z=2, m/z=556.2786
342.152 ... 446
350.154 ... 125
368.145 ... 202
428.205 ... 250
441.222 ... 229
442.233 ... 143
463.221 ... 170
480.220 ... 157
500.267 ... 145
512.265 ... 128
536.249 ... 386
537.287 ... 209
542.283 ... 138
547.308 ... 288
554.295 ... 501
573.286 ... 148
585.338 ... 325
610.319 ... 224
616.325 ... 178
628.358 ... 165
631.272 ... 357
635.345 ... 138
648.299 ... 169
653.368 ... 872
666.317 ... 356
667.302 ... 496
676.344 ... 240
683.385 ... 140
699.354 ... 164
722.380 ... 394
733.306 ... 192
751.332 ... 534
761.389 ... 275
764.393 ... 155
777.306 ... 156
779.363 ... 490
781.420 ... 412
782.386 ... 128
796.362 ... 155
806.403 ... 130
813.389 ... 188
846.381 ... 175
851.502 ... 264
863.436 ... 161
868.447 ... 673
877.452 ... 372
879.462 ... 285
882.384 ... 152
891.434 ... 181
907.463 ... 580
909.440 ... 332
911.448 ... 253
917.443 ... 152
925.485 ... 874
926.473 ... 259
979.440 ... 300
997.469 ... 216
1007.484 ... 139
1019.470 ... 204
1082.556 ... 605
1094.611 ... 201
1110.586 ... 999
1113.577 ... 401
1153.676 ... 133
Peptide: GEGSQVLVHW
ID confidence: very strong
Formula: C50H74N14O15 | Calculated monoisotopic mass: 1110.5458 Da | Precursor mass error: -2.8 ppm | Source protein: Fanconi anemia group F protein (FANCF, Q9NPI8) | Protein positions: 231-240 | Protein's organism: Homo sapiens | Residues the ladder does not order: G1-E2
Fragment assignments:
342.152 ... 446 <y2>
350.154 ... 125 <none>
368.145 ... 202 <none>
428.205 ... 250 <none>
441.222 ... 229 <y3>
442.233 ... 143 <y3 13C>
463.221 ... 170 <none>
480.220 ... 157 <none>
500.267 ... 145 <none>
512.265 ... 128 <none>
536.249 ... 386 <none>
537.287 ... 209 <none>
542.283 ... 138 <none>
547.308 ... 288 <none>
554.295 ... 501 <y4>
573.286 ... 148 <none>
585.338 ... 325 <none>
610.319 ... 224 <none>
616.325 ... 178 <none>
628.358 ... 165 <none>
631.272 ... 357 <none>
635.345 ... 138 <none>
648.299 ... 169 <none>
653.368 ... 872 <y5>
666.317 ... 356 <none>
667.302 ... 496 <none>
676.344 ... 240 <none>
683.385 ... 140 <none>
699.354 ... 164 <none>
722.380 ... 394 <none>
733.306 ... 192 <none>
751.332 ... 534 <none>
761.389 ... 275 <none>
764.393 ... 155 <y6-NH3>
777.306 ... 156 <none>
779.363 ... 490 <none>
781.420 ... 412 <y6>
782.386 ... 128 <none>
796.362 ... 155 <none>
806.403 ... 130 <none>
813.389 ... 188 <none>
846.381 ... 175 <none>
851.502 ... 264 <none>
863.436 ... 161 <none>
868.447 ... 673 <y7>
877.452 ... 372 <none>
879.462 ... 285 <a9>
882.384 ... 152 <none>
891.434 ... 181 <none>
907.463 ... 580 <b9>
909.440 ... 332 <none>
911.448 ... 253 <none>
917.443 ... 152 <none>
925.485 ... 874 <y8>
926.473 ... 259 <none>
979.440 ... 300 <none>
997.469 ... 216 <none>
1007.484 ... 139 <none>
1019.470 ... 204 <none>
1082.556 ... 605 <none>
1094.611 ... 201 <none>
1110.586 ... 999 <none>
1113.577 ... 401 <none>
1153.676 ... 133 <none>
Another precursor seems to contribute: NAIEHTLQW, charge 2, m/z 556.27; its peaks: 428.205 b4, 666.317 b6, 813.389 y6, 926.473 y7

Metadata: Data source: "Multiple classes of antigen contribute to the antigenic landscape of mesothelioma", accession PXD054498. Species of origin: Homo sapiens. Experimental condition: material: pleural effusion cells; clinical group: epithelioid malignant pleural mesothelioma; extract: HLA class I peptides (W6/32 immunoprecipitation). The peptides were measured without protease digestion. These spectra were measured on Bruker Daltonics timsTOF series.